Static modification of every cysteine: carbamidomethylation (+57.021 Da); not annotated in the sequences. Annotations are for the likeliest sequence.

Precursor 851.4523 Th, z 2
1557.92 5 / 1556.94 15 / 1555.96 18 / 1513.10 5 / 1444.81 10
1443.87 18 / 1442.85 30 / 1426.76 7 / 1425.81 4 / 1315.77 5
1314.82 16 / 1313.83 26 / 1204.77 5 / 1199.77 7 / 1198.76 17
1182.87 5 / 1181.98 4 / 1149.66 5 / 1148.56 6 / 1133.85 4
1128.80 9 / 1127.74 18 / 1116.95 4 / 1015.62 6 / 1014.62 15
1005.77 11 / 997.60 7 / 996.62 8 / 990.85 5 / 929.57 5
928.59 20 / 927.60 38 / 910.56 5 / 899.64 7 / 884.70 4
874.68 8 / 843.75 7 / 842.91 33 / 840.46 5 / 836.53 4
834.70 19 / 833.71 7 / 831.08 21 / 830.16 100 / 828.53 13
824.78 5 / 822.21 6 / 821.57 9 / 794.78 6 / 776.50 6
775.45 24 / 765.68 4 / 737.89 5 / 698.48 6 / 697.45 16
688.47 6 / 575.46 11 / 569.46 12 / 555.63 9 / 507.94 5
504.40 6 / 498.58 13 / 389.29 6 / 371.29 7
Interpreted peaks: y3 = 389.29, y4 = 504.40, y5 = 575.46, y6 = 688.47, y7 = 775.45, y8 = 874.68, y9 = 1005.77, y10 = 1133.85, y11 = 1204.77, y14^2 = 794.78, b4 = 498.58, b5 = 569.46, b6 = 697.45, b7 = 828.53, b8 = 927.60, b9 = 1014.62, b9^2 = 507.94, b10 = 1127.74, b11 = 1198.76, b12 = 1313.83, b13 = 1442.85, b14 = 1555.96, y3-H2O = 371.29, b8-NH3 = 910.56, b9-H2O = 996.62, b13-NH3 = 1425.81, a8 = 899.64, precursor-H2O^2 = 842.91, b6+i = 698.48, y7+i = 776.50, b8+i = 928.59, b9+i = 1015.62, b10+i = 1128.80, b11+i = 1199.77, b12+i = 1314.82, b13+i = 1443.87, b14+i = 1556.94
Peptide: [Carbamyl]-ANRLAQMVSLADEIK (very likely, 85%)
Modifications: carbamylation on the N-terminus
Theoretical neutral mass: 1700.8880 Da
Precursor mass error: +1.2 ppm
Explained intensity: 63%
Bond coverage: 12 of 14
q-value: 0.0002
Protein match: Glycine--tRNA ligase beta subunit (glyS, P54381)
Protein's organism: Bacillus subtilis

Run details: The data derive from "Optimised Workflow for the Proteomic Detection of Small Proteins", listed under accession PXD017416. Derived from Bacillus subtilis subsp. subtilis str. 168. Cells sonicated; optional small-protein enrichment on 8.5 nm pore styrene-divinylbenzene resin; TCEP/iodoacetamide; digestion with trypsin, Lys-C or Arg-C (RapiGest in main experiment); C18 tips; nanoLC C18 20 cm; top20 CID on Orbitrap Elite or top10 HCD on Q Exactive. The sample: strain: 168 trp+; material: cells; extract: Lys-C digest; method: LTQ Orbitrap Elite, CID. Cleavage enzyme: trypsin. Frag. method: CID. Fragments were measured at unit resolution, so match them within 0.5 m/z.